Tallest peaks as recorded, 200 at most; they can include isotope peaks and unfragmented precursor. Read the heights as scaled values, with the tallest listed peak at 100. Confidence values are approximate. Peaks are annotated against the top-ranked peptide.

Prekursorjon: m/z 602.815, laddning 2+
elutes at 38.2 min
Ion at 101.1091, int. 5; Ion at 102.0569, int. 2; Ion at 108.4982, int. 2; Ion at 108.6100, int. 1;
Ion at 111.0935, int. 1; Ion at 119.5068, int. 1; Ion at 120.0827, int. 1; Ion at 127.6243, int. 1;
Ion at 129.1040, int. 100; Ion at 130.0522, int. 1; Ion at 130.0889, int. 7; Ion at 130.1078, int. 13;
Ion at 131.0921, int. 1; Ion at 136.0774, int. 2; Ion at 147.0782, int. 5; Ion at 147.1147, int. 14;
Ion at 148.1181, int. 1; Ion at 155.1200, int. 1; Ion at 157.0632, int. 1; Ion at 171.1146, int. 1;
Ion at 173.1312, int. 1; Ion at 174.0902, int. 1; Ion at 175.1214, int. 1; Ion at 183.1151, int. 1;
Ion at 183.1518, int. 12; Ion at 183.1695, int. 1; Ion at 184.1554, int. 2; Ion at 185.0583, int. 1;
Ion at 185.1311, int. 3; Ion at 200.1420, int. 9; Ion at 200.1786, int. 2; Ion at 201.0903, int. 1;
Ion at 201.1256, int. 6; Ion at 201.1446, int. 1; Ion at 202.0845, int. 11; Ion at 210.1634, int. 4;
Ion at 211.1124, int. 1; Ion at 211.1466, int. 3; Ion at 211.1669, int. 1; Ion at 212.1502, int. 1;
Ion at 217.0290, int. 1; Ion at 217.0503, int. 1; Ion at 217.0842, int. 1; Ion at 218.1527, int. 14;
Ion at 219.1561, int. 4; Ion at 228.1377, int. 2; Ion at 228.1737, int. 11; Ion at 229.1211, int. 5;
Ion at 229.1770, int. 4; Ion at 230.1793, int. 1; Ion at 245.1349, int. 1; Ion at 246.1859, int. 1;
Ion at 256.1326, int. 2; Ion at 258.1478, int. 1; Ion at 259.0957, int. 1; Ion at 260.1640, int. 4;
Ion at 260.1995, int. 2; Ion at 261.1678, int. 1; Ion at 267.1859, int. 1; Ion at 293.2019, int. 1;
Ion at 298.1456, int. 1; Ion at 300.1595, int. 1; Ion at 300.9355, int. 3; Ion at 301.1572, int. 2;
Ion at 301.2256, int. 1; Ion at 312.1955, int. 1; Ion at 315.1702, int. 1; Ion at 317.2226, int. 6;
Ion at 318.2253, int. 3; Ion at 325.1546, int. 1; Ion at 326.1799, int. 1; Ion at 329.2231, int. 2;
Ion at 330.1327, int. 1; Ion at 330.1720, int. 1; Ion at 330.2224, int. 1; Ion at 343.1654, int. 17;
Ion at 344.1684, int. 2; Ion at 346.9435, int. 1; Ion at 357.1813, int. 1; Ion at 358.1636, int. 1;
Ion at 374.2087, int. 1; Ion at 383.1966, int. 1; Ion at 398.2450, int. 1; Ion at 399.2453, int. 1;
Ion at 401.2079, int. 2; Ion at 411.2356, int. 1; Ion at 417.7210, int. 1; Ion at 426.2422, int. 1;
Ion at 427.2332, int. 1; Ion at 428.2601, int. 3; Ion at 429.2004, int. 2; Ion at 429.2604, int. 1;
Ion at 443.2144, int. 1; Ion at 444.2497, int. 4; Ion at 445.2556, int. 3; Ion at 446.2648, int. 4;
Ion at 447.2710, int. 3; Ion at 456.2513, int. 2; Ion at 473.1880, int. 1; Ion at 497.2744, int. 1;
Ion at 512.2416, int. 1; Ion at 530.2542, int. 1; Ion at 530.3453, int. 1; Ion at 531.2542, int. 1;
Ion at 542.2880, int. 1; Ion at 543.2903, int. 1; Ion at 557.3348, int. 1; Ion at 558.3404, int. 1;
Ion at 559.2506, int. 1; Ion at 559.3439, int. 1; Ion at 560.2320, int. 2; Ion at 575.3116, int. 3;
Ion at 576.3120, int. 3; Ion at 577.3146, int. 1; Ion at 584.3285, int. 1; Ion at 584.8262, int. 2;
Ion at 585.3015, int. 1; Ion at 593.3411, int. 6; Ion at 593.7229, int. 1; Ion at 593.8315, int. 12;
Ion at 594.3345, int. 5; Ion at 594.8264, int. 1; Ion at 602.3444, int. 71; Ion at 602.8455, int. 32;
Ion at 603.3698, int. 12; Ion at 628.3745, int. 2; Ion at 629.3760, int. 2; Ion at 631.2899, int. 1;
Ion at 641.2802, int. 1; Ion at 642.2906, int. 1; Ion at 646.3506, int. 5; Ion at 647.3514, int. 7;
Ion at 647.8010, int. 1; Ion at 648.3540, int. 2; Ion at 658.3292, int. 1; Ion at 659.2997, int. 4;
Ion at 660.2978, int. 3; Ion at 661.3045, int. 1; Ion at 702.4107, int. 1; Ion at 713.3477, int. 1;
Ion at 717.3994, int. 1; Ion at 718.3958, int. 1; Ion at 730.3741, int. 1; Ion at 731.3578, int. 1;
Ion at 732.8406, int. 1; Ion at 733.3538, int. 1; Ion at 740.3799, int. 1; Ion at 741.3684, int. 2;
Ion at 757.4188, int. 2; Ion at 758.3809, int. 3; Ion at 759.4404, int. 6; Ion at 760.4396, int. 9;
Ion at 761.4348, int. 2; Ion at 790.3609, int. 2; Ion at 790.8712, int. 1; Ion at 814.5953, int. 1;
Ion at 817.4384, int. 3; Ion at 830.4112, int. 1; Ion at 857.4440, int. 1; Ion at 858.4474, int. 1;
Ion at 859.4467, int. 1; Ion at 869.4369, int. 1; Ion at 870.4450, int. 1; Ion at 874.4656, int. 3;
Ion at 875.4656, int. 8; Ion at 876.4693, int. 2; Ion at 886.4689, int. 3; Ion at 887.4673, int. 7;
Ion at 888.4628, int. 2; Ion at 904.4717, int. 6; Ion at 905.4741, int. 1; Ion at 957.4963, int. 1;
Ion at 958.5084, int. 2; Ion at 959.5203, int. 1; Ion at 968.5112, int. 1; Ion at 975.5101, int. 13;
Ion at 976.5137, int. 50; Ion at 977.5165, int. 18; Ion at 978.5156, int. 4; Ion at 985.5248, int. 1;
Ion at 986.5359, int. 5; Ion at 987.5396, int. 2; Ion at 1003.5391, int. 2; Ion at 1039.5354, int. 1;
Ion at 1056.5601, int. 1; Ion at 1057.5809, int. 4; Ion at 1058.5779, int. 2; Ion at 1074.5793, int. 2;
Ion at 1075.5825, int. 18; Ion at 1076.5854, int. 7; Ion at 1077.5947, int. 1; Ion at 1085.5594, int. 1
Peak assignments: 147.1147 (y(1)), 246.1859 (y(2)), 702.4107 (y(6)), 817.4384 (y(7)), 904.4717 (y(8)), 1003.5391 (y(9)), 202.0845 (b(2)), 301.1572 (b(3)), 129.1040 (y(1)-H2O), 130.0889 (y(1)-NH3), 886.4689 (y(8)-H2O), 985.5248 (y(9)-H2O), 185.0583 (b(2)-NH3), 174.0902 (a(2)), 101.1091 (immonium K), 102.0569 (immonium E), 130.1078 (y(1)-H2O iso1), 131.0921 (y(1)-NH3 iso1), 148.1181 (y(1) iso1), 905.4741 (y(8) iso1)
What it could be: {"SNVSDDELVVK": "probable, 90%"}
Calculated mass: 1203.5983 Da | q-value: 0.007 | Observed mass: 1203.615 Da | Order taken from the database: S1-N2, D6-V9
Likely interfering peptide: KVTDLAEEVAK, 2+, precursor 601.84. Ions: 218.1527 (y(2)), 228.1737 (b(2)), 317.2226 (y(3)), 329.2231 (b(3)), 444.2497 (b(4)), 446.2648 (y(4)), 557.3348 (b(5)), 575.3116 (y(5)), 628.3745 (b(6)), 646.3506 (y(6)), 757.4188 (b(7)), 874.4656 (y(8)), 975.5101 (y(9)), 1074.5793 (y(10))

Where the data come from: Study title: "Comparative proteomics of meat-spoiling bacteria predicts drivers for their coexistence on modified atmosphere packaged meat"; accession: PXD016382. Experimental condition: material: bacterial cells; medium: meat simulation medium; time: exponential growth phase. The enzyme used for digestion was trypsin. The instrument in this experiment was Q Exactive HF-X; ions were fragmented by HCD.